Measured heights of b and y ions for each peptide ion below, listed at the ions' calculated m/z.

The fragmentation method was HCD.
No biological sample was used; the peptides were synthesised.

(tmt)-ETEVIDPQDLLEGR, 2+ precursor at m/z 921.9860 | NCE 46
175.119 [41] <y1>
232.140 [65] <y2>
359.213 [55] <b1>
361.183 [11] <y3>
460.260 [30] <b2>
474.267 [9] <y4>
587.351 [57] <y5>
589.303 [100] <b3>
688.371 [44] <b4>
702.378 [6] <y6>
801.456 [11] <b5>
830.437 [1] <y7>
916.482 [29] <b6>
927.489 [47] <y8>

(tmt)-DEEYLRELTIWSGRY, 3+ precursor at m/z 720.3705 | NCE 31
182.081 [22] <y1>
345.197 [44] <b1>
395.204 [22] <y3>
474.240 [33] <b2>
482.236 [22] <y4>
498.269 [22] <y8²⁺>
518.269 [89] <b6²⁺>
582.790 [44] <b7²⁺>
603.282 [89] <b3>
639.332 [22] <b8²⁺>
640.841 [11] <y10²⁺>
668.315 [100] <y5>
689.856 [44] <b9²⁺>
697.383 [33] <y11²⁺>
746.398 [89] <b10²⁺>
766.346 [67] <b4>
778.915 [78] <y12²⁺>
781.399 [33] <y6>
839.438 [56] <b11²⁺>
843.436 [33] <y13²⁺>
879.430 [22] <b5>
882.447 [44] <y7>
882.954 [33] <b12²⁺>
907.957 [56] <y14²⁺>
911.465 [33] <b13²⁺>
1124.573 [33] <y9>

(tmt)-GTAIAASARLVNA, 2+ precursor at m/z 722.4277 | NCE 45
204.098 [15] <y2>
287.192 [30] <b1>
322.198 [18] <y6²⁺>
388.239 [53] <b2>
401.233 [3] <y8²⁺>
416.250 [3] <y4>
459.276 [92] <b3>
514.806 [20] <b9²⁺>
571.348 [9] <b10²⁺>
572.352 [100] <y5>
620.882 [3] <b11²⁺>
643.389 [94] <y6>
714.435 [38] <b6>
730.421 [7] <y7>
801.467 [34] <b7>
872.495 [19] <y9>
985.579 [9] <y10>
1056.616 [9] <y11>
1157.664 [2] <y12>

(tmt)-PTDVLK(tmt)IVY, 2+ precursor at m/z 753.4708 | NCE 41
327.223 [1] <b1>
428.271 [7] <b2>
543.298 [100] <b3>
556.858 [71] <b6²⁺>
613.400 [37] <b7²⁺>
642.366 [37] <b4>
662.934 [14] <b8²⁺>
751.492 [18] <y4>
755.450 [37] <b5>
864.576 [13] <y5>
963.644 [13] <y6>
1078.671 [5] <y7>
1179.719 [4] <y8>

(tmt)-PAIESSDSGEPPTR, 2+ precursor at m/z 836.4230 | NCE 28
175.119 [6] <y1>
373.219 [1] <y3>
398.260 [14] <b2>
470.272 [100] <y4>
511.344 [16] <b3>
640.387 [14] <b4>
656.336 [2] <y6>
727.419 [4] <b5>
743.368 [41] <y7>
858.395 [2] <y8>
929.478 [33] <b7>
945.427 [2] <y9>
1016.510 [2] <b8>
1032.459 [8] <y10>
1073.531 [2] <b9>
1161.502 [6] <y11>
1202.574 [36] <b10>
1274.586 [4] <y12>
1345.623 [1] <y13>

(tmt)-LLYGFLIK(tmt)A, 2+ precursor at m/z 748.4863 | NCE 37
343.254 [100] <b1>
447.313 [60] <y2>
456.338 [76] <b2>
560.397 [34] <y3>
619.402 [31] <b3>
673.481 [26] <y4>
676.423 [28] <b4>
703.962 [22] <b8²⁺>
820.549 [11] <y5>
823.492 [39] <b5>
877.571 [39] <y6>
936.576 [39] <b6>
1040.634 [38] <y7>
1049.660 [20] <b7>
1153.718 [25] <y8>

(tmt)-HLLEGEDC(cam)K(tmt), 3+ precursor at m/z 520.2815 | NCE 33
184.118 [2] <b1²⁺>
240.660 [15] <b2²⁺>
268.657 [15] <y2²⁺>
297.202 [16] <b3²⁺>
326.170 [9] <y3²⁺>
361.724 [31] <b4²⁺>
367.229 [71] <b1>
376.276 [69] <y1>
390.234 [27] <b5²⁺>
419.202 [1] <y5²⁺>
454.756 [8] <b6²⁺>
480.313 [100] <b2>
483.724 [1] <y6²⁺>
512.269 [10] <b7²⁺>
536.306 [63] <y2>
593.397 [38] <b3>
651.333 [55] <y3>
722.440 [21] <b4>
779.461 [11] <b5>
837.397 [23] <y5>
908.504 [5] <b6>
966.440 [8] <y6>
1023.531 [4] <b7>

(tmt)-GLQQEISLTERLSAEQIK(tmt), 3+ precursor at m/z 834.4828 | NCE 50
287.192 [100] <b1>
376.276 [72] <y1>
400.276 [73] <b2>
489.360 [20] <y2>
528.334 [72] <b3>
617.418 [9] <y3>
656.393 [49] <b4>
746.461 [5] <y4>
785.435 [82] <b5>
817.498 [6] <y5>
898.520 [16] <b6>
904.530 [6] <y6>
985.552 [14] <b7>
1328.726 [3] <b10>

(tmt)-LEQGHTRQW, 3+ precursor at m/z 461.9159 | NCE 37
205.097 [5] <y1>
333.156 [3] <y2>
343.254 [52] <b1>
364.185 [10] <y5²⁺>
392.696 [2] <y6²⁺>
397.722 [6] <b5²⁺>
448.245 [3] <b6²⁺>
472.297 [100] <b2>
489.257 [14] <y3>
521.247 [2] <y8²⁺>
526.296 [15] <b7²⁺>
590.305 [83] <y4>
600.355 [37] <b3>
657.377 [54] <b4>
727.363 [18] <y5>
784.385 [18] <y6>
794.436 [3] <b5>
912.443 [4] <y7>
1041.486 [3] <y8>

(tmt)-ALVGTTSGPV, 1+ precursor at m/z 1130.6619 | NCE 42
215.139 [13] <y2>
272.160 [3] <y3>
301.207 [100] <b1>
414.291 [73] <b2>
513.360 [21] <b3>
570.381 [17] <b4>
671.429 [7] <b5>
772.477 [2] <b6>